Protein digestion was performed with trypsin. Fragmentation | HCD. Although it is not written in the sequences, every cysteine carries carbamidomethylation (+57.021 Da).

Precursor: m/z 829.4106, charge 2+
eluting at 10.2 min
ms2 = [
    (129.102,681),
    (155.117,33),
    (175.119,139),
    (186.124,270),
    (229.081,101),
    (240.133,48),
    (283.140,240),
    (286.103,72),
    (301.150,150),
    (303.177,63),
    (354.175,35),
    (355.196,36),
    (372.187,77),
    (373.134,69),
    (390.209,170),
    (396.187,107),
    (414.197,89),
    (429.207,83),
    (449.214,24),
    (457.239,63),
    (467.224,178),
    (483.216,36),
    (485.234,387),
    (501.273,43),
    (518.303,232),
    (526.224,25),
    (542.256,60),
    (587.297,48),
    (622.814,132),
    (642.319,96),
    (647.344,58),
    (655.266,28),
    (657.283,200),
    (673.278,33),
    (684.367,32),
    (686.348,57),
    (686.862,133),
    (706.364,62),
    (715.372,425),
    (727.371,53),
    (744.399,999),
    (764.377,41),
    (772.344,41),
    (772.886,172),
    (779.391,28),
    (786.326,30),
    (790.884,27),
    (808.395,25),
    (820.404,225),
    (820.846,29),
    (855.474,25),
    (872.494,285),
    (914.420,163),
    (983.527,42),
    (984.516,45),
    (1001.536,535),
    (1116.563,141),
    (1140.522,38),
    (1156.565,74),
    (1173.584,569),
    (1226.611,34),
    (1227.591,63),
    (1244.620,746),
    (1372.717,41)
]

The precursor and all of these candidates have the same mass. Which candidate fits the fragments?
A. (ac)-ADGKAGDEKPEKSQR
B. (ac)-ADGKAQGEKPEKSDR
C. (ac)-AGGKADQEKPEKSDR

(ac)-ADGKAGDEKPEKSQR, candidate A. Per candidate, the matched b and y ions number 27 for A, 13 for B and 4 for C.

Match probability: 99%
Fragment matches:
175.12 → y1
186.12 → int. GK
229.08 → b2
286.10 → b3
301.15 → int. DGK
303.18 → y2
355.20 → int. EKP
372.19 → int. DGKA
373.13 → int. AGDE
390.21 → y3
396.19 → b4-H2O
414.20 → b4
457.24 → a5
467.22 → b5-H2O
485.23 → b5
501.27 → y8++
518.30 → y4
542.26 → b6
587.30 → y10++
622.81 → y11++
647.34 → y5
657.28 → b7
686.86 → y12++
706.36 → y13-H2O++
715.37 → y13++
727.37 → y6-NH3
744.40 → y6
764.38 → y14-NH3++
772.89 → y14++
786.33 → b8
820.40 → parent-H2O++
855.47 → y7-NH3
872.49 → y7
914.42 → b9
983.53 → y8-H2O
984.52 → y8-NH3
1001.54 → y8
1116.56 → y9
1140.52 → b11
1156.57 → y10-NH3
1173.58 → y10
1226.61 → y11-H2O
1227.59 → y11-NH3
1244.62 → y11
1372.72 → y12